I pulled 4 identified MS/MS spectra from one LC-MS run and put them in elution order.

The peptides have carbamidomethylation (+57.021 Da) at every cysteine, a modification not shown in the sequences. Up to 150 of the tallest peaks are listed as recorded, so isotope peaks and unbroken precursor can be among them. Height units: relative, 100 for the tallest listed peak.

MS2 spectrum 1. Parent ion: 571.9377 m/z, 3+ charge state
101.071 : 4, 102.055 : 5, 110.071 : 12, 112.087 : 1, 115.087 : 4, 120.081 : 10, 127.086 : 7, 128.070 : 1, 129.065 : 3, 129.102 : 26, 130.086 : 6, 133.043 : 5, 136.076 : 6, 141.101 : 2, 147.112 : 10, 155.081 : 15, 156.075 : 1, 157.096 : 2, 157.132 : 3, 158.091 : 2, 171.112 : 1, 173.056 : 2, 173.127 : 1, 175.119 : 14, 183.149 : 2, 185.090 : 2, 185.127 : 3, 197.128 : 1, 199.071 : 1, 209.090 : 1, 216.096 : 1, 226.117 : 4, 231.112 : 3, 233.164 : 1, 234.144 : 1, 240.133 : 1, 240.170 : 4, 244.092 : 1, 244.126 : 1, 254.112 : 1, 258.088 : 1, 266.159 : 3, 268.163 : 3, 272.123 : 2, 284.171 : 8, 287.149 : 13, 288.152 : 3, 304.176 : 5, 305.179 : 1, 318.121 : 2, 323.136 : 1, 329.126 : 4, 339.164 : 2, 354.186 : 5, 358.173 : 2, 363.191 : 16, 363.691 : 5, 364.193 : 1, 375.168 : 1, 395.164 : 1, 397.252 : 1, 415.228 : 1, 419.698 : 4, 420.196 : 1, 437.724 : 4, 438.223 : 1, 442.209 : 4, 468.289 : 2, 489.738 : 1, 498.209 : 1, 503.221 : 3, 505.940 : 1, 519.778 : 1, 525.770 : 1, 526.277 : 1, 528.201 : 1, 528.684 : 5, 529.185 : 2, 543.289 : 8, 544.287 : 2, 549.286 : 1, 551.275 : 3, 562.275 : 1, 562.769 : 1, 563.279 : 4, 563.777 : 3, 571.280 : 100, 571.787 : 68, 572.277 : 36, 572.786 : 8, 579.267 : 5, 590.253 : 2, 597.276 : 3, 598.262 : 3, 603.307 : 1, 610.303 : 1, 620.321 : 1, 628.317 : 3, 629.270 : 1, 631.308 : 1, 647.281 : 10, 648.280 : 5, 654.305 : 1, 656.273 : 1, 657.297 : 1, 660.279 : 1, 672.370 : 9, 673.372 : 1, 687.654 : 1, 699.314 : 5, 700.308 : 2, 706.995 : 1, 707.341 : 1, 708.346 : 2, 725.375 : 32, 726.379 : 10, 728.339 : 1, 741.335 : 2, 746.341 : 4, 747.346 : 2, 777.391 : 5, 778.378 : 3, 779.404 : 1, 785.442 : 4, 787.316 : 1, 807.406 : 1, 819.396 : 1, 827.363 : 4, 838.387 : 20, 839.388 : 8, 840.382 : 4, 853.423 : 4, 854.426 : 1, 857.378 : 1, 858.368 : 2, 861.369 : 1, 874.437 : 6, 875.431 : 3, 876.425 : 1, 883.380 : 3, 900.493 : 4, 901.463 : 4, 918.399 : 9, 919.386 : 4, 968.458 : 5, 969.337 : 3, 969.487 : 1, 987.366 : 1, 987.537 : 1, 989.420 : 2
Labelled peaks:
* 147.112 = y1
* 284.171 = y2
* 397.252 = y3
* 468.289 = y4
* 628.317 = y5
* 725.375 = y6
* 363.191 = y6++
* 853.423 = y8
* 968.458 = y9
* 562.769 = y11++
* 375.168 = b3
* 503.221 = b5
* 590.253 = b6
* 647.281 = b7
* 746.341 = b8
* 861.369 = b9
* 918.399 = b10
* 989.420 = b11
* 129.102 = y1-H2O
* 130.086 = y1-NH3
* 266.159 = y2-H2O
* 708.346 = y6-NH3
* 597.276 = y12-H2O++
* 629.270 = b7-H2O
* 728.339 = b8-H2O
* 216.096 = int. GAS
* 226.117 = int. GAP
* 244.092 = int. DGA
* 244.126 = int. SGV
* 272.123 = int. GVN(deam)
* 329.126 = int. APC
* 442.209 = int. PCAL
* 579.267 = int. PCALH
* 110.071 = imm H
* 133.043 = imm C(cam)
* 363.691 = y6++ M+1
* 364.193 = y6++ M+2
* 648.280 = b7 M+1
* 726.379 = y6 M+1
* 747.346 = b8 M+1
* 854.426 = y8 M+1
Best hit: KMDGASGVN(deam)GAPCALHK (confident)

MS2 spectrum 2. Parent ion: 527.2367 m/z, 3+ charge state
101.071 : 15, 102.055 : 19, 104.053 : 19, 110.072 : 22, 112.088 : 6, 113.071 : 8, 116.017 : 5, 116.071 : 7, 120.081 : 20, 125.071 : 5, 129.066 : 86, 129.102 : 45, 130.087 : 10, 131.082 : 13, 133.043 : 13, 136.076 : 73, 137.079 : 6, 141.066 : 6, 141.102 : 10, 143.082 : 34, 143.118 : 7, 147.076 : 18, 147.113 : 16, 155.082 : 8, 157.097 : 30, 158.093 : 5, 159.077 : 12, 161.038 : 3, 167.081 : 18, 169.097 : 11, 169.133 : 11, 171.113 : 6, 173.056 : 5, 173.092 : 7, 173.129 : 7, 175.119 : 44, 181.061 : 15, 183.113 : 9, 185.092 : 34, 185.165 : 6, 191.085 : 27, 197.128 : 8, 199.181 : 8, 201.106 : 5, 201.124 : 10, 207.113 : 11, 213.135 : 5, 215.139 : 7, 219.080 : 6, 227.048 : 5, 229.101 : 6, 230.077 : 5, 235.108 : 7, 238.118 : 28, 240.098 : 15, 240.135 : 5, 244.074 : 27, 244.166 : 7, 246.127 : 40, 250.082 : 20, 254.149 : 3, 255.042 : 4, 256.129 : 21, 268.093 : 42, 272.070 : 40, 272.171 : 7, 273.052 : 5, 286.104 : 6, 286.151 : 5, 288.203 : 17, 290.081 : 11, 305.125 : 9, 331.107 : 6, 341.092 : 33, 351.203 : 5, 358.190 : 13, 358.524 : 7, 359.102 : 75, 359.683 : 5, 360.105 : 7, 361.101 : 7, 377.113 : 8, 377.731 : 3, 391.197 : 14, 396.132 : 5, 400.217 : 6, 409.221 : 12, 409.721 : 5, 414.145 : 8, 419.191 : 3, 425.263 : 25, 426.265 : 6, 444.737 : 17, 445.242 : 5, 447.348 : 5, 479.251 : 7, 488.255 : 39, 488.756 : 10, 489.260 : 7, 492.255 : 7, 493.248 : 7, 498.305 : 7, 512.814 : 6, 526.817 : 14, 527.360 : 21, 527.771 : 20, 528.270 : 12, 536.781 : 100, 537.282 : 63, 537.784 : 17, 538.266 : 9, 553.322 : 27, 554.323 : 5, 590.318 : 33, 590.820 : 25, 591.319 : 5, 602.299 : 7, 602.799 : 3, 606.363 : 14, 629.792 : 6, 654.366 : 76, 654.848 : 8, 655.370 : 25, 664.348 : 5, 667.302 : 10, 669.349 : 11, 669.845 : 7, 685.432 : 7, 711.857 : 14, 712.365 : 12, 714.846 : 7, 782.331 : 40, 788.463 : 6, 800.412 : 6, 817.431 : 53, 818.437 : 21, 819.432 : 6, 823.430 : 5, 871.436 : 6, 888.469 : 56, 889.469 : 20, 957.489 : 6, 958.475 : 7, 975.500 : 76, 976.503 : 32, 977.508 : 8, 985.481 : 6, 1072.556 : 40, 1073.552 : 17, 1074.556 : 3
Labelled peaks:
* 175.119 = y1
* 288.203 = y2
* 425.263 = y3
* 213.135 = y3++
* 553.322 = y4
* 654.366 = y5
* 817.431 = y6
* 409.221 = y6++
* 888.469 = y7
* 444.737 = y7++
* 975.500 = y8
* 488.255 = y8++
* 1072.556 = y9
* 536.781 = y9++
* 602.299 = y10++
* 290.081 = b2
* 377.113 = b3
* 158.093 = y1-NH3
* 800.412 = y6-NH3
* 400.217 = y6-H2O++
* 871.436 = y7-NH3
* 957.489 = y8-H2O
* 958.475 = y8-NH3
* 479.251 = y8-H2O++
* 272.070 = b2-H2O
* 359.102 = b3-H2O
* 102.055 = a1
* 131.082 = int. SA-CO
* 141.066 = int. SA-H2O
* 157.097 = int. PS-CO
* 159.077 = int. SA
* 167.081 = int. PS-H2O
* 185.092 = int. PS
* 191.085 = int. SM-CO
* 201.106 = int. MP-CO
* 207.113 = int. AY-CO
* 219.080 = int. SM
* 229.101 = int. MP
* 235.108 = int. AY
* 238.118 = int. PSA-H2O
* 256.129 = int. PSA
* 419.191 = int. PSAY
* 101.071 = imm Q
* 104.053 = imm M
* 110.072 = imm H
* 112.088 = imm R-NH3
* 133.043 = imm C(cam)
* 136.076 = imm Y
* 137.079 = imm Y M+1
* 360.105 = b3-H2O M+1
* 409.721 = y6++ M+1
* 426.265 = y3 M+1
* 445.242 = y7++ M+1
* 488.756 = y8++ M+1
* 489.260 = y8++ M+2
* 537.282 = y9++ M+1
* 537.784 = y9++ M+2
* 554.323 = y4 M+1
* 602.799 = y10++ M+1
* 655.370 = y5 M+1
* 818.437 = y6 M+1
* 889.469 = y7 M+1
* 976.503 = y8 M+1
* 977.508 = y8 M+2
* 1073.552 = y9 M+1
* 1074.556 = y9 M+2
Best hit: ECSMPSAYTQHLR (confident)

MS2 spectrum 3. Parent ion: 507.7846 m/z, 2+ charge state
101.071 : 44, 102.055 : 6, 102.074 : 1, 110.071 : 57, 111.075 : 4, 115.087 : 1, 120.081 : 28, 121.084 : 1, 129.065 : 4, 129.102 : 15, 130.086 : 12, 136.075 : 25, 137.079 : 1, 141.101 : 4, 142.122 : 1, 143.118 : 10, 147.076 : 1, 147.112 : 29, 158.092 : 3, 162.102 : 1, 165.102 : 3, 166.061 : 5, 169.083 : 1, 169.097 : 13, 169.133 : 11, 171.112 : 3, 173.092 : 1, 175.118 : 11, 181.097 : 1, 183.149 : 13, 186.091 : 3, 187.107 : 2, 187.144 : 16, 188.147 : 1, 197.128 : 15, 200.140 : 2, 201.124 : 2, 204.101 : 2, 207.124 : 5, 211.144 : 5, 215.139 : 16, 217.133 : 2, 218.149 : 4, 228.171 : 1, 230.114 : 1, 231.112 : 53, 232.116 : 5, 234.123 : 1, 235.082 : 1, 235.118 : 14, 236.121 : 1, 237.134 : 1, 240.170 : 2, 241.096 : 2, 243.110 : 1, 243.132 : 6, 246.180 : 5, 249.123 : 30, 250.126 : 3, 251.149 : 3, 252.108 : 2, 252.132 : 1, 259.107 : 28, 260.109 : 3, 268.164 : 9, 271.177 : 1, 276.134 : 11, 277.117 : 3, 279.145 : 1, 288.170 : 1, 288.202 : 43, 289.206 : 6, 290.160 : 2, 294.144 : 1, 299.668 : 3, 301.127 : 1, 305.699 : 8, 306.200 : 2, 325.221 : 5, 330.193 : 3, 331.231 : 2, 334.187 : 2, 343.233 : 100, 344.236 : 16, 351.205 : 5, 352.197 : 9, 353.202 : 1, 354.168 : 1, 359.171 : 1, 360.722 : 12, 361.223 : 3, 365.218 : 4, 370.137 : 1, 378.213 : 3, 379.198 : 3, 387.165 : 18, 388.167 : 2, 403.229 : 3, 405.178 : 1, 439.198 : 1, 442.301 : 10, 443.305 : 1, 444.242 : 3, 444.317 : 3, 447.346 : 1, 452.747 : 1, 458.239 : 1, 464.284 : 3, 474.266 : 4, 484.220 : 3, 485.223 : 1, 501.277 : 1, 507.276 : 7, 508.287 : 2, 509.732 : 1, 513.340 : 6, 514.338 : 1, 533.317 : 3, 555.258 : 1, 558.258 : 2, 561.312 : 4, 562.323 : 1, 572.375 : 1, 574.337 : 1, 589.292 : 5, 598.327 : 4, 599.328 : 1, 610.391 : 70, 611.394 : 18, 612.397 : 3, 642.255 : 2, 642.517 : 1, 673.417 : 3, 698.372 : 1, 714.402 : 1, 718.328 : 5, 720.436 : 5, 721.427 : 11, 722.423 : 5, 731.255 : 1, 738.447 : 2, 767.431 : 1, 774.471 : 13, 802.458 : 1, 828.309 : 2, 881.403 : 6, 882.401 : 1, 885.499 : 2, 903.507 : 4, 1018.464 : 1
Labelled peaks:
* 147.112 = y1
* 246.180 = y2
* 343.233 = y3
* 442.301 = y4
* 513.340 = y5
* 610.391 = y6
* 305.699 = y6++
* 738.447 = y7
* 277.117 = b2
* 405.178 = b3
* 129.102 = y1-H2O
* 130.086 = y1-NH3
* 228.171 = y2-H2O
* 325.221 = y3-H2O
* 721.427 = y7-NH3
* 259.107 = b2-H2O
* 387.165 = b3-H2O
* 484.220 = b4-H2O
* 555.258 = b5-H2O
* 102.055 = a1
* 249.123 = a2
* 268.164 = int. PAV
* 365.218 = int. PAVP
* 464.284 = int. PAVPV
* 101.071 = imm Q
* 120.081 = imm F
* 102.074 = imm Q M+1
* 121.084 = imm F M+1
* 250.126 = a2 M+1
* 260.109 = b2-H2O M+1
* 306.200 = y6++ M+1
* 344.236 = y3 M+1
* 388.167 = b3-H2O M+1
* 443.305 = y4 M+1
* 485.223 = b4-H2O M+1
* 611.394 = y6 M+1
* 612.397 = y6 M+2
Best hit: EFQPAVPVK (confident)

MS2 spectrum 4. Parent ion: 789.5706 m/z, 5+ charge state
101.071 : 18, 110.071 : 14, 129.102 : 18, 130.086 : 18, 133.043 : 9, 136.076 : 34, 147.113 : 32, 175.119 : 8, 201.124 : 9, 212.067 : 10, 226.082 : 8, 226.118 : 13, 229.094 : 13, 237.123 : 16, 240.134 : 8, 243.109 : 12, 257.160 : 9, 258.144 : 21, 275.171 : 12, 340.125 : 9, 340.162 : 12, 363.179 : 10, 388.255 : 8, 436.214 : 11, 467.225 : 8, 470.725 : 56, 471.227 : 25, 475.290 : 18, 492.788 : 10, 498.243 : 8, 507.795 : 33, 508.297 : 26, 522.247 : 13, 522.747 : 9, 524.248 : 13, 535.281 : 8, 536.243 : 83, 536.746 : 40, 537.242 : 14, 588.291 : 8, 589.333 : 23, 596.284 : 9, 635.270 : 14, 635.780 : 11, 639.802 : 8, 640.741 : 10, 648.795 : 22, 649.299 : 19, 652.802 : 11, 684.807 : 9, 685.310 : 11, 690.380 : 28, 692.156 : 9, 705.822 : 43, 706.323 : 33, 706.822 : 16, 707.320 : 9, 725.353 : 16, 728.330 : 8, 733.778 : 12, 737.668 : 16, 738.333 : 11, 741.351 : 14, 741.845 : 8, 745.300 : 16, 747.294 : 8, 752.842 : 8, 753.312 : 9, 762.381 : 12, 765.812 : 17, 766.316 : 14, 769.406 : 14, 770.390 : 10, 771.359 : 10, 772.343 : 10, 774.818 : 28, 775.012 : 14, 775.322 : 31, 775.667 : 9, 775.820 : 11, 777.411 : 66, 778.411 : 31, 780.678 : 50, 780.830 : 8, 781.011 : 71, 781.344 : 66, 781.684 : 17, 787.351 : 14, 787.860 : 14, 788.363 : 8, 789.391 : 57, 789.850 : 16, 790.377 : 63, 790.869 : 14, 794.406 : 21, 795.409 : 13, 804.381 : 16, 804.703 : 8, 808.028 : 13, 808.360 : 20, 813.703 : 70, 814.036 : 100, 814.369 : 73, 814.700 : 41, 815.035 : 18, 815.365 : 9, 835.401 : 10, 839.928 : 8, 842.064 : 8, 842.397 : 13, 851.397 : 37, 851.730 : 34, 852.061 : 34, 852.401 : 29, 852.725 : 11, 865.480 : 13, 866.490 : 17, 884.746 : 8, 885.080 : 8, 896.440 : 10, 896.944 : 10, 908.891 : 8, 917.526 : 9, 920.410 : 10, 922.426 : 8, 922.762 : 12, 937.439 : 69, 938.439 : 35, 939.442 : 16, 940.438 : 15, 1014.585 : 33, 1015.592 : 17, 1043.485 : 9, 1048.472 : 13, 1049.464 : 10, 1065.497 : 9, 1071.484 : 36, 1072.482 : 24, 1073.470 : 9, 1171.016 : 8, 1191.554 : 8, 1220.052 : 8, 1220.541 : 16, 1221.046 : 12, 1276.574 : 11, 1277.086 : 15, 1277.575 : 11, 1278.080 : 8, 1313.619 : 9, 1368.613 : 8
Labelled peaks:
* 147.113 = y1
* 275.171 = y2
* 388.255 = y3
* 475.290 = y4
* 589.333 = y5
* 690.380 = y6
* 777.411 = y7
* 937.439 = y8
* 1065.497 = y9
* 588.291 = b5
* 725.353 = b6
* 363.179 = b6++
* 470.725 = b9++
* 1071.484 = b10
* 536.243 = b10++
* 648.795 = b12++
* 705.822 = b13++
* 787.351 = b14++
* 908.891 = b16++
* 635.270 = b17+++
* 737.668 = b20+++
* 780.678 = b21+++
* 1220.052 = b22++
* 813.703 = b22+++
* 1276.574 = b23++
* 922.426 = b25+++
* 129.102 = y1-H2O
* 130.086 = y1-NH3
* 257.160 = y2-H2O
* 258.144 = y2-NH3
* 920.410 = y8-NH3
* 1048.472 = y9-NH3
* 524.248 = y9-H2O++
* 794.406 = y14-NH3++
* 639.802 = b12-H2O++
* 1043.485 = a10
* 201.124 = int. SL
* 226.118 = int. PQ
* 229.094 = int. NN
* 243.109 = int. QN
* 340.162 = int. PQN
* 101.071 = imm Q
* 110.071 = imm H
* 133.043 = imm C(cam)
* 136.076 = imm Y
* 471.227 = b9++ M+1
* 536.746 = b10++ M+1
* 649.299 = b12++ M+1
* 706.323 = b13++ M+1
* 706.822 = b13++ M+2
* 707.320 = b13++ M+3
* 778.411 = y7 M+1
* 781.011 = b21+++ M+1
* 781.344 = b21+++ M+2
* 781.684 = b21+++ M+3
* 814.036 = b22+++ M+1
* 814.369 = b22+++ M+2
* 814.700 = b22+++ M+3
* 922.762 = b25+++ M+1
* 938.439 = y8 M+1
* 939.442 = y8 M+2
* 940.438 = y8 M+3
* 1072.482 = b10 M+1
* 1277.086 = b23++ M+1
Best hit: GTRCIHSGAMPQNYQDSLGHEVIVNNQCSTNSLQK (confident)

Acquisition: The sample analysed here came from Homo sapiens. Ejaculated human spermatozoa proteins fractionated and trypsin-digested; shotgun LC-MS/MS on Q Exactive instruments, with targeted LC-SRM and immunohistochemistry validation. Experimental condition: material: ejaculated spermatozoa. The sample was digested using trypsin. Fragment ions were generated by HCD.